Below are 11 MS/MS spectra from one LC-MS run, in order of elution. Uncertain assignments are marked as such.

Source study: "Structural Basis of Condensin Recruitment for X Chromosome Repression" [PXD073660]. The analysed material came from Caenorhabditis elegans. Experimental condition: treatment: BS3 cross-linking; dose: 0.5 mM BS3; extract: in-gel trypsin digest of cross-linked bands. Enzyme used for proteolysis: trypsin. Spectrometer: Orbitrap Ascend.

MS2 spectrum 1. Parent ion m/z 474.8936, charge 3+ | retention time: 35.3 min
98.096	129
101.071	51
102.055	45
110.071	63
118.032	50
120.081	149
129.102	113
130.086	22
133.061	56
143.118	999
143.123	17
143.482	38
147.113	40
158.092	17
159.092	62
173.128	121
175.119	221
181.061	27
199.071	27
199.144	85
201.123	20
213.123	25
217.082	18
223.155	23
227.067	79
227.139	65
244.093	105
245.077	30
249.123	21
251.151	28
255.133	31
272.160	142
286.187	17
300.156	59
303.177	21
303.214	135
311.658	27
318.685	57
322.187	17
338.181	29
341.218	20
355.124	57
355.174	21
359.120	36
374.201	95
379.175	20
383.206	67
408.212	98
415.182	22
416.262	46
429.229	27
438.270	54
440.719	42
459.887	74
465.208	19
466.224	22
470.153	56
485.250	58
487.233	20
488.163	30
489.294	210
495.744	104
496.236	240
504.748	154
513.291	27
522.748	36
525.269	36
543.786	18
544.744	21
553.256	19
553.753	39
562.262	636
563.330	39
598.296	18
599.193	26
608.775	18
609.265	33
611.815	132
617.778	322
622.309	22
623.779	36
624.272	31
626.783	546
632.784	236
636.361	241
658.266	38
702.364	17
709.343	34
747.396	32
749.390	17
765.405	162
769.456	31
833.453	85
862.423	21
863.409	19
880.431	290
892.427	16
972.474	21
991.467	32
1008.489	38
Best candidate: [+57.0215]-IEDQDEFWKR
Match confidence: fairly confident, 85%
Elemental formula: C63H91N17O21; Precursor mass error: +1.0 ppm; Backbone bonds with an ion: 9 of 9; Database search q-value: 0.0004; Species: Caenorhabditis elegans; Order not fixed by the main ion series: none
Annotated peaks: 101.07 = imm Q | 102.06 = imm E | 120.08 = imm F | 143.12 = a1 | 158.09 = y1-NH3 | 159.09 = imm W | 175.12 = y1 | 217.08 = int ED-CO | 227.07 = int ED-H2O | 244.09 = int DQ | 245.08 = int ED | 272.16 = a2 | 286.19 = y2-NH3 | 300.16 = b2 | 303.21 = y2 | 318.69 = y4^2+ | 359.12 = int DQD | 374.20 = y5-H2O^2+ | 383.21 = y5^2+ | 415.18 = b3 | 440.72 = y6^2+ | 488.16 = int EDQD | 489.29 = y3 | 495.74 = y7-H2O^2+ | 496.24 = y7-NH3^2+ | 504.75 = y7^2+ | 553.26 = y8-H2O^2+ | 553.75 = y8-NH3^2+ | 562.26 = y8^2+ | 617.78 = y9-H2O^2+ | 626.78 = y9^2+ | 636.36 = y4 | 658.27 = b5 | 747.40 = y5-H2O | 765.41 = y5 | 862.42 = y6-H2O | 863.41 = y6-NH3 | 880.43 = y6 | 991.47 = y7-NH3 | 1008.49 = y7

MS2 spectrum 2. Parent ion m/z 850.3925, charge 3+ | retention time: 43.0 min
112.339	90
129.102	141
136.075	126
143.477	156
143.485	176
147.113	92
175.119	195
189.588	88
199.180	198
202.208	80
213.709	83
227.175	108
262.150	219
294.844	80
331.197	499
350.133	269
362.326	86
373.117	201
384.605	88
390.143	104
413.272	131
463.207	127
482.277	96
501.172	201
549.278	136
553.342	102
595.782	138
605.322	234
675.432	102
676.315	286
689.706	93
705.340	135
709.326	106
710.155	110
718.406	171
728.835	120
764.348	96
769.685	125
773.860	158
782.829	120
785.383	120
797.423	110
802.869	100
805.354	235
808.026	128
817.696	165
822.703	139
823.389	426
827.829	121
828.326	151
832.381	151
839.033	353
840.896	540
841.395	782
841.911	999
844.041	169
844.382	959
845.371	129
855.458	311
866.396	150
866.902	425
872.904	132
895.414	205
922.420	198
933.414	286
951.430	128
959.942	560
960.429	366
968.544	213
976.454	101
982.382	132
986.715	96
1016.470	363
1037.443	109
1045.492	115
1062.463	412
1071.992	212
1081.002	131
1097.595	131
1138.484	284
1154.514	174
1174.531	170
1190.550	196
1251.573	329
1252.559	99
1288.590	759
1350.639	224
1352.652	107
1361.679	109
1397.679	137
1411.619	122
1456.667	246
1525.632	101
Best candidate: QNM[+15.9949]QLE[+57.0215]WDQLKEQENVC[+57.0215]QR
Match confidence: leaning, 70%
Annotated peaks: 175.12 = y1 | 373.12 = b3-NH3 | 390.14 = b3 | 463.21 = y3 | 501.17 = b4-NH3 | 595.78 = y9^2+ | 676.32 = y5 | 769.69 = y17^3+ | 773.86 = y12^2+ | 805.35 = y6 | 844.38 = prec-H2O^3+ | 866.90 = y13^2+ | 872.90 = b13^2+ | 933.41 = y7 | 951.43 = y14-NH3^2+ | 959.94 = y14^2+ | 1016.47 = y15^2+ | 1062.46 = y8 | 1071.99 = y16-NH3^2+ | 1190.55 = y9

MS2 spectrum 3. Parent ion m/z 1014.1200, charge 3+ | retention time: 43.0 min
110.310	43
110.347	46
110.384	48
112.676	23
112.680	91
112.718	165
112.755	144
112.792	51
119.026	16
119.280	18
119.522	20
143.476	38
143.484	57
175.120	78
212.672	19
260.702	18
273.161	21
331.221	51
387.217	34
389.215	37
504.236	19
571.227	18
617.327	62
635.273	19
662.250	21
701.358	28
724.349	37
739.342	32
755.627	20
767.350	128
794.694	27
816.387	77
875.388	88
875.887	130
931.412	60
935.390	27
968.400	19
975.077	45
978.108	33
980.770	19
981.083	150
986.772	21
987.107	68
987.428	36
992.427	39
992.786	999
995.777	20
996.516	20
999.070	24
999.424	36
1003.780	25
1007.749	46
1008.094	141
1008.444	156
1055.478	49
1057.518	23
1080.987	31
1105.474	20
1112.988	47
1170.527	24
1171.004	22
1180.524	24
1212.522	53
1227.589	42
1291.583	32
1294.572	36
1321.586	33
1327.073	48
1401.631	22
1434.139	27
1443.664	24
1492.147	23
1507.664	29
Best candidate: [+57.0215]-RALTSDDDRPYADTDSM[+15.9949]PEVDLDVDR
Match confidence: doubtful, 20%
Not ruled out: RALTSD[+57.0215]DDRPYADTDSM[+15.9949]PEVDLDVDR - doubtful, 10%
Too few site-determining ions to place the modification firmly.
Annotated peaks under the best match: 175.12 = y1 | 389.22 = y3 | 504.24 = y4 | 617.33 = y5 | 701.36 = b6 | 767.35 = b13^2+ | 816.39 = b7 | 875.39 = b15^2+ | 875.89 = b15^2+ M+1 | 931.41 = b8 | 992.43 = b17^2+ | 992.79 = prec-CH4SO^3+ | 1008.44 = prec-NH3^3+ | 1055.48 = y18^2+ | 1057.52 = y9 | 1080.99 = y19-CH4SO^2+ | 1105.47 = b19^2+ | 1112.99 = y19^2+ | 1212.52 = b21^2+ | 1227.59 = y11-CH4SO | 1291.58 = y11 | 1401.63 = b12-NH3 | 1443.66 = y13-CH4SO | 1507.66 = y13

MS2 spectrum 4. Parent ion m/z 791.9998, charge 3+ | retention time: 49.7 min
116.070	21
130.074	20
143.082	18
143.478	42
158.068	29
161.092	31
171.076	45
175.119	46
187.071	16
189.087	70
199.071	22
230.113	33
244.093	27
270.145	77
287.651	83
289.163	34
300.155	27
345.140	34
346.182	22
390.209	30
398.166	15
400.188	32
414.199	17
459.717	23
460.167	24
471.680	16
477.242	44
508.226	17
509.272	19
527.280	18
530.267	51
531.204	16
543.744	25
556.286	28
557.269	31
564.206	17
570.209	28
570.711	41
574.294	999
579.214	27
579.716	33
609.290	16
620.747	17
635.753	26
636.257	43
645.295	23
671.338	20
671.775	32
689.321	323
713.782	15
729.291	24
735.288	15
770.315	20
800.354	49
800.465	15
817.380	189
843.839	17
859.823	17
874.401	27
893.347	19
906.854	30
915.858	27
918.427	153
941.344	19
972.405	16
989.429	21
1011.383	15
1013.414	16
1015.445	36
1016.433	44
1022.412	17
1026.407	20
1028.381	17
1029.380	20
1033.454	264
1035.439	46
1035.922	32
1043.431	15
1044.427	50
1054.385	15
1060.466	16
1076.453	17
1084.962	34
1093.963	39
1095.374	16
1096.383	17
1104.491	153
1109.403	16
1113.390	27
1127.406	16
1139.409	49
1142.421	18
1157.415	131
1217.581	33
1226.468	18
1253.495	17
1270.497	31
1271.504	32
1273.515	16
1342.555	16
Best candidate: STVGSILDDSELADTQDPSTNR and an iron(III) ion in place of three protons (+52.911 Da), position not fixed by the fragments
Match confidence: fairly confident, 90%
Species: Caenorhabditis elegans
Annotated peaks: 161.09 = a2 | 171.08 = b2-H2O | 175.12 = y1 | 187.07 = int AD | 189.09 = b2 | 230.11 = int TQ | 244.09 = int QD | 270.15 = b3-H2O | 287.65 = y5^2+ | 289.16 = y2 | 300.16 = int LAD | 345.14 = int DTQ | 390.21 = y3 | 400.19 = y7-H2O^2+ | 414.20 = b5-H2O | 459.72 = y8^2+ | 460.17 = int DTQD | 477.24 = y4 | 508.23 = y9-H2O^2+ | 527.28 = b6-H2O | 543.74 = y10-H2O^2+ | 556.29 = y5-H2O | 557.27 = y5-NH3 | 574.29 = y5 | 609.29 = y11^2+ | 689.32 = y6 | 800.35 = y7-NH3 | 817.38 = y7 | 918.43 = y8 | 941.34 = b9 | 1015.45 = y9-H2O | 1016.43 = y9-NH3 | 1028.38 = b10 | 1029.38 = b10 M+1 | 1033.45 = y9 | 1104.49 = y10 | 1139.41 = b11-H2O | 1157.42 = b11 | 1217.58 = y11 | 1270.50 = b12 | 1271.50 = b12 M+1

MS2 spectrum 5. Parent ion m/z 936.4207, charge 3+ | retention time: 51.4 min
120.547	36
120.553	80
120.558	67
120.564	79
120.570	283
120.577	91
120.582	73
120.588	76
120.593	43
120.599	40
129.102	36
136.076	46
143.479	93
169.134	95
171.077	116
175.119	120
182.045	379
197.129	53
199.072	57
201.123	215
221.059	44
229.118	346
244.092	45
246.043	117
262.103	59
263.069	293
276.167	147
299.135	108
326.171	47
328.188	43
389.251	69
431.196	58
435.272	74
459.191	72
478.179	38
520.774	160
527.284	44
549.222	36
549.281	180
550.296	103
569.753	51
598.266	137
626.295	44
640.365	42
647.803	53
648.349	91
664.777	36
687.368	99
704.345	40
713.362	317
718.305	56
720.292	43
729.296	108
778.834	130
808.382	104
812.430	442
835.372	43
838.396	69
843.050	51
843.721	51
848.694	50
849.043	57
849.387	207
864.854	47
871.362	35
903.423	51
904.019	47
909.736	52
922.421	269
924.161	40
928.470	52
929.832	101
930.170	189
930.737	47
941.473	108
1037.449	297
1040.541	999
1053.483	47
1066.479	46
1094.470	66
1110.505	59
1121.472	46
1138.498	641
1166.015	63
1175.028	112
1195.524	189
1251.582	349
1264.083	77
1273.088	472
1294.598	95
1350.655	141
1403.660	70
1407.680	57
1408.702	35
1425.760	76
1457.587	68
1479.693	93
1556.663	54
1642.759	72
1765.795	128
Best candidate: DM[+15.9949]PVENYDK[+57.0215]YEVLTDNC[+57.0215]VC[+57.0215]ITR
Match confidence: doubtful, 25%
Not ruled out: DM[+15.9949]PVENYD[+57.0215]KYEVLTDNC[+57.0215]VC[+57.0215]ITR - doubtful, 10%
Too few site-determining ions to place the modification firmly.
Annotated peaks under the best match: 136.08 = imm Y | 175.12 = y1 | 199.07 = b2-CH4SO | 263.07 = b2 | 276.17 = y2 | 326.17 = int PVE | 389.25 = y3 | 431.20 = a4 | 459.19 = b4 | 549.28 = y4 | 569.75 = y9^2+ | 626.30 = y10^2+ | 648.35 = y5 | 664.78 = b10^2+ | 718.31 = int PVENYD | 720.29 = b11-H2O^2+ | 729.30 = b11^2+ | 778.83 = b12^2+ | 808.38 = y6 | 835.37 = b13^2+ | 922.42 = y7 | 930.74 = prec-NH3^3+ | 1037.45 = y8 | 1053.48 = y16^2+ | 1110.51 = y17^2+ | 1121.47 = y9-NH3 | 1138.50 = y9 | 1166.02 = y18-H2O^2+ | 1175.03 = y18^2+ | 1251.58 = y10 | 1264.08 = y20-H2O^2+ | 1273.09 = y20^2+ | 1350.66 = y11 | 1457.59 = b11 | 1479.69 = y12 | 1556.66 = b12 | 1642.76 = y13

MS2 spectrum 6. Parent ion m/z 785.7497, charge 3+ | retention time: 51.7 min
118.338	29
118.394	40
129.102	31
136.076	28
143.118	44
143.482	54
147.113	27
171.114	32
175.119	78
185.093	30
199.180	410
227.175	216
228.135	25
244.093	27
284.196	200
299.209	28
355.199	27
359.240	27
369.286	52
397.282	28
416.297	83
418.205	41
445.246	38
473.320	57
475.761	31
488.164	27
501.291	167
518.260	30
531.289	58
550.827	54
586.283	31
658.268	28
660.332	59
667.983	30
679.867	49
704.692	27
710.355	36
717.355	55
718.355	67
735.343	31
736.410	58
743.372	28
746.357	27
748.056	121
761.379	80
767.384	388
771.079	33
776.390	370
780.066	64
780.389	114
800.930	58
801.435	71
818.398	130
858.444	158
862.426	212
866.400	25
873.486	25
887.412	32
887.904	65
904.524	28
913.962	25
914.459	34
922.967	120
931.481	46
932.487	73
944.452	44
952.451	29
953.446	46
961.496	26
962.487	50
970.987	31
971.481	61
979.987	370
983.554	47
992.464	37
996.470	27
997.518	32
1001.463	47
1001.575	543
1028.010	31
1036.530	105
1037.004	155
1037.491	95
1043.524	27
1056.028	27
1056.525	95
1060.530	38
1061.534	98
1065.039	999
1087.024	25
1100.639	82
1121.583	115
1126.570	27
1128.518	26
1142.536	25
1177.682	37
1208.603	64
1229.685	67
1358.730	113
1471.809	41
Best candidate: ILGLNEDEIEEVPSK[+57.0215]TDLRK
Match confidence: tentative, 50%
Not ruled out: ILGLNEDEIEEVPSKTD[+57.0215]LRK - doubtful, 20%
Too few site-determining ions to place the modification firmly.
Annotated peaks under the best match: 129.10 = y1-H2O | 143.12 = int LG-CO | 147.11 = y1 | 171.11 = int LG | 185.09 = int PS | 199.18 = a2 | 227.18 = b2 | 228.14 = int LN | 244.09 = int NE | 284.20 = b3 | 369.29 = a4 | 397.28 = b4 | 416.30 = y3 | 488.16 = int NEDE | 501.29 = y8^2+ | 550.83 = y9^2+ | 586.28 = int PSK[+57.0215]TD | 679.87 = y11^2+ | 736.41 = y12^2+ | 748.06 = y19^3+ | 800.93 = y13^2+ | 801.44 = y13^2+ M+1 | 858.44 = y14^2+ | 904.52 = y7 | 913.96 = y15-H2O^2+ | 914.46 = y15-NH3^2+ | 922.97 = y15^2+ | 970.99 = y16-H2O^2+ | 971.48 = y16-NH3^2+ | 979.99 = y16^2+ | 983.55 = y8-H2O | 997.52 = b9 | 1001.58 = y8 | 1028.01 = y17-NH3^2+ | 1036.53 = y17^2+ | 1056.03 = y18-H2O^2+ | 1056.53 = y18-NH3^2+ | 1065.04 = y18^2+ | 1100.64 = y9 | 1121.58 = y19^2+ | 1126.57 = b10 | 1229.69 = y10 | 1358.73 = y11 | 1471.81 = y12

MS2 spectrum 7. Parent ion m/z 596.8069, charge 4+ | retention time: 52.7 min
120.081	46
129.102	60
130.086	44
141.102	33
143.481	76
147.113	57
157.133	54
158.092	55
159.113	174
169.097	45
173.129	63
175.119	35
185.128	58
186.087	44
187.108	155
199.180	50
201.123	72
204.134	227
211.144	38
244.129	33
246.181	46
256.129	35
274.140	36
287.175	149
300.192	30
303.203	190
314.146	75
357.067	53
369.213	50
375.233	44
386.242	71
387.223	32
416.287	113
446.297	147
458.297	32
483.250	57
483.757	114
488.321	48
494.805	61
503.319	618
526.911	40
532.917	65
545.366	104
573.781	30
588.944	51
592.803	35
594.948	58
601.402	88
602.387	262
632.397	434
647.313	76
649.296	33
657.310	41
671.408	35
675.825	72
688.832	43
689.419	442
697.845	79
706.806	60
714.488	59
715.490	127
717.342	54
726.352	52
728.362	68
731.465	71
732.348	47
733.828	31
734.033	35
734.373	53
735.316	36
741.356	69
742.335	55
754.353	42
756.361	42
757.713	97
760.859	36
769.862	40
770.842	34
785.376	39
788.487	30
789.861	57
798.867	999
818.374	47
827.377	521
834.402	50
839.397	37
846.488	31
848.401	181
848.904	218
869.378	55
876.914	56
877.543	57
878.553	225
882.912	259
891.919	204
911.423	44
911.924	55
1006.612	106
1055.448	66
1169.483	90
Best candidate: unidentified

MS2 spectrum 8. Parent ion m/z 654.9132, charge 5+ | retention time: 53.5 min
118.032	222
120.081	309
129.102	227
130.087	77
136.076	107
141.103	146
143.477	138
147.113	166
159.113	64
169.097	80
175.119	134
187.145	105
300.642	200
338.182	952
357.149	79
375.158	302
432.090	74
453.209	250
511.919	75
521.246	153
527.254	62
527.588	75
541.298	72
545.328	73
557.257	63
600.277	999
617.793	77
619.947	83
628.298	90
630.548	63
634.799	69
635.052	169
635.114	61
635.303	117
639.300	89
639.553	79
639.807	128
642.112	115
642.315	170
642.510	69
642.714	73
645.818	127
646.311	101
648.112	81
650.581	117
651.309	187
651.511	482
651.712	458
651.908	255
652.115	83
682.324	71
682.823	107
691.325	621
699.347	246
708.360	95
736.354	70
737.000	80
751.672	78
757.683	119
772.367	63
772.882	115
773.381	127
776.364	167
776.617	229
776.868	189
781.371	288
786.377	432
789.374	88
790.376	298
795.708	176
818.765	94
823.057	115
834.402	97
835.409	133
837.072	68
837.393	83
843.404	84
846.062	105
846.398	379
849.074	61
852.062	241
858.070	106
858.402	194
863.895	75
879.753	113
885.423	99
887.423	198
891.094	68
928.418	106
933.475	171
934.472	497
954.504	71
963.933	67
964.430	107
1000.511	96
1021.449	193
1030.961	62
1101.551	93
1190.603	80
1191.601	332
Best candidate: [+26.0157]-AADDRNETGRPATPTM[+15.9949]EADKTLTSVFDYR
Match confidence: leaning, 75%
Annotated peaks: 120.08 = imm F | 136.08 = imm Y | 141.10 = a2 | 169.10 = b2 | 175.12 = y1 | 300.64 = y4^2+ | 338.18 = y2 | 453.21 = y3 | 527.25 = b15^3+ | 527.59 = b15^3+ M+1 | 600.28 = y4 | 642.11 = prec-CH4SO^5+ | 642.32 = prec-CH4SO^5+ M+1 | 642.51 = prec-CH4SO^5+ M+2 | 642.71 = prec-CH4SO^5+ M+3 | 651.31 = prec-H2O^5+ | 651.51 = prec-NH3^5+ | 651.71 = prec-NH3^5+ M+1 | 651.91 = prec-NH3^5+ M+2 | 652.12 = prec-NH3^5+ M+3 | 682.32 = y5-NH3 | 691.33 = b13^2+ | 699.35 = y5 | 708.36 = y12^2+ | 757.68 = b21^3+ | 772.88 = y13^2+ | 773.38 = y13^2+ M+1 | 781.37 = b15-H2O^2+ | 786.38 = y6 | 790.38 = b15^2+ | 837.39 = y14-H2O^2+ | 846.40 = y14^2+ | 858.07 = b24^3+ | 858.40 = b24^3+ M+1 | 863.90 = b16^2+ | 887.42 = y7 | 891.09 = b25^3+ | 928.42 = b17^2+ | 963.93 = b18^2+ | 964.43 = b18^2+ M+1 | 1000.51 = y8 | 1021.45 = b19^2+ | 1101.55 = y9

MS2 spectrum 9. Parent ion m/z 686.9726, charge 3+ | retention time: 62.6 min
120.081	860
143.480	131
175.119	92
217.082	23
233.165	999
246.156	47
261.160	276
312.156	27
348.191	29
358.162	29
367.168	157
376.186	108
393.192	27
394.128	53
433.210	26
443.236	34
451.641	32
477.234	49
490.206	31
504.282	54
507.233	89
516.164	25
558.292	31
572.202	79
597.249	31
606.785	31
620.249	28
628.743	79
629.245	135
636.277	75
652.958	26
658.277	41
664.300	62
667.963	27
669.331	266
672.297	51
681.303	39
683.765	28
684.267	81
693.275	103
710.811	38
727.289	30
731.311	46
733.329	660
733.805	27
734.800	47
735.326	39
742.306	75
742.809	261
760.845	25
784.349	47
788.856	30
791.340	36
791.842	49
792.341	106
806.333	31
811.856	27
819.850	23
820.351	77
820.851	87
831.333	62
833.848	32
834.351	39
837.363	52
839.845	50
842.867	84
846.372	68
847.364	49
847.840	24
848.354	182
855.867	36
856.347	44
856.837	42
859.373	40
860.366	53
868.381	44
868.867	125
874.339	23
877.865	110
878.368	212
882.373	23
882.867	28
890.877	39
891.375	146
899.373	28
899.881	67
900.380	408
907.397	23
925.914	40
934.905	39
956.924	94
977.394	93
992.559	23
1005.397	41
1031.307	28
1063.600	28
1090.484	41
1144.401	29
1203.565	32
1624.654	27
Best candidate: no reliable match

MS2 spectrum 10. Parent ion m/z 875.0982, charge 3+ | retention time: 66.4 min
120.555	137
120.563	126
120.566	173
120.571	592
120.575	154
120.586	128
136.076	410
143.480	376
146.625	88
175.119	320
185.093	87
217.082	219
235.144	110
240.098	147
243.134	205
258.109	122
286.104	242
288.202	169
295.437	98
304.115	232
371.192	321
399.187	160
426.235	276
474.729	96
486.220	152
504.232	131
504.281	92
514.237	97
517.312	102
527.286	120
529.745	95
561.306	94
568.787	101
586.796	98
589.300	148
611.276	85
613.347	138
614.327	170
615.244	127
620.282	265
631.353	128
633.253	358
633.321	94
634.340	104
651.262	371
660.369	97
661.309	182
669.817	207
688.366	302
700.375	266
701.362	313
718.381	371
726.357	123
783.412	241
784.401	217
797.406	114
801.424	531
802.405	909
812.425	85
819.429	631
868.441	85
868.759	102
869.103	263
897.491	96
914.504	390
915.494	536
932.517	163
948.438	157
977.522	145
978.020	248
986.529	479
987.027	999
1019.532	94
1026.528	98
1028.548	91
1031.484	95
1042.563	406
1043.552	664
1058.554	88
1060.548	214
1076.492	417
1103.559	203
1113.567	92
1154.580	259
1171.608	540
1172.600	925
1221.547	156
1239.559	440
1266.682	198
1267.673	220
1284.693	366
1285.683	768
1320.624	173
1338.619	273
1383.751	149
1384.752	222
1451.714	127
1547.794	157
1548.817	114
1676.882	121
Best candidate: no reliable match

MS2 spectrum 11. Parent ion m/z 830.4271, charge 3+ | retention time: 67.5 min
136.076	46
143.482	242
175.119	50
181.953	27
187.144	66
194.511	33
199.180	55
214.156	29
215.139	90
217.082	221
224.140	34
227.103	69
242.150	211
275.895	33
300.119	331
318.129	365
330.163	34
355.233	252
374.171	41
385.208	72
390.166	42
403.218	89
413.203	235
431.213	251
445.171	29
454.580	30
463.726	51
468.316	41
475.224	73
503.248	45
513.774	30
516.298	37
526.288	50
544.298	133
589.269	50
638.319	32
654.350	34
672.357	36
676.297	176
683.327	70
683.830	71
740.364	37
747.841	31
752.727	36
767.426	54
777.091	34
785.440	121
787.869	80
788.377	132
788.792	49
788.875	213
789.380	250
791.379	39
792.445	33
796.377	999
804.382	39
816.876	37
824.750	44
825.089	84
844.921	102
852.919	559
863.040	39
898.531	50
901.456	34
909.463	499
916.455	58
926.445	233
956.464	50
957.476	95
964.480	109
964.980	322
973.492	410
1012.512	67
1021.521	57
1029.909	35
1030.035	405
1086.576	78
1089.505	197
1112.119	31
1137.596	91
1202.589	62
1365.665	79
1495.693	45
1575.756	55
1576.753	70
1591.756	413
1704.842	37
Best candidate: no peptide assigned